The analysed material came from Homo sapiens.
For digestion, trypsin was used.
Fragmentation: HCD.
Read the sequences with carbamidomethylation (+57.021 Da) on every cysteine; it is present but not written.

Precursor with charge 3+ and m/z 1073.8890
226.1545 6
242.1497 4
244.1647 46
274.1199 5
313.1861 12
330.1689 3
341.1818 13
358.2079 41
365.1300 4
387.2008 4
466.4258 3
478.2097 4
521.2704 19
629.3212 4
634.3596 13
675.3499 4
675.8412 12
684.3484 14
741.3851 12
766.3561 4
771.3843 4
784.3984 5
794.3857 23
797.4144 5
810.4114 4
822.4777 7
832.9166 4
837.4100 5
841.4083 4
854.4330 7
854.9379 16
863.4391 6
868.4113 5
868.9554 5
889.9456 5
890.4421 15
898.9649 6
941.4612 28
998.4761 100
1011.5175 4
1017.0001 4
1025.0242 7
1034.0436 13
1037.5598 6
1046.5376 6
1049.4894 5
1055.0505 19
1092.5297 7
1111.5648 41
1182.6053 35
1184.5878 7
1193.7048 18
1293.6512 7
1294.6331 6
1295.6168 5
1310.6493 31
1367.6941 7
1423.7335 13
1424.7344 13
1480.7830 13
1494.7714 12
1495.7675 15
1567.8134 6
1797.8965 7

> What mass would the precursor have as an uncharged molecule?
3218.645 Da, calculated as (m/z − 1.00728) × 3.

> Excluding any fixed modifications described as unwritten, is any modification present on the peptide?
Yes - carbamylation on the N-terminus.

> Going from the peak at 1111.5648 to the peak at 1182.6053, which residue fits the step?
Gap: 71.0405 | Match: alanine (A) | Residue mass: 71.0371

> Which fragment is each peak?
y2 +PK = 244.1647, y3 +N = 358.2079, y4 +Y = 521.2704, y5 +L = 634.3596, y6 +C = 794.3857, y7 +F = 941.4612, y8 +G = 998.4761, y9 +L = 1111.5648, y10 +A = 1182.6053, y11 +Q = 1310.6493, y12 +L = 1423.7335, y13 +A = 1494.7714, b7 = 822.4777, b9 +SQ = 1037.5598, b12 +NSE = 1367.6941, b12++ = 684.3484, b13 +L = 1480.7830, b14 +S = 1567.8134, b14++ = 784.3984, b16++ +SA = 863.4391, b17++ +A = 898.9649, b20++ +LQA = 1055.0505, b24++ = 1293.6512, y2-H2O = 226.1545, y3-NH3 = 341.1818, b12-H2O++ = 675.3499, b12-NH3++ = 675.8412, b16-H2O++ = 854.4330, b16-NH3++ = 854.9379, b17-H2O++ = 889.9456, b17-NH3++ = 890.4421, b20-NH3++ = 1046.5376, int LQ = 242.1497, int CL = 274.1199, int ALQ = 313.1861, int GFC = 365.1300, int LGFC = 478.2097, y12 13C = 1424.7344, y13 13C = 1495.7675

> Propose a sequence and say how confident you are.
(+43.01)-VLKTHISSQNSELSSAALQALGFCLYNPK - 0.99

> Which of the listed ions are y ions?
y2, y3, y4, y5, y6, y7, y8, y9, y10, y11, y12 and y13.

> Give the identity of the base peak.
The signal at m/z 998.4761 is annotated y8: the last 8 residues (GFCLYNPK), charge 1+.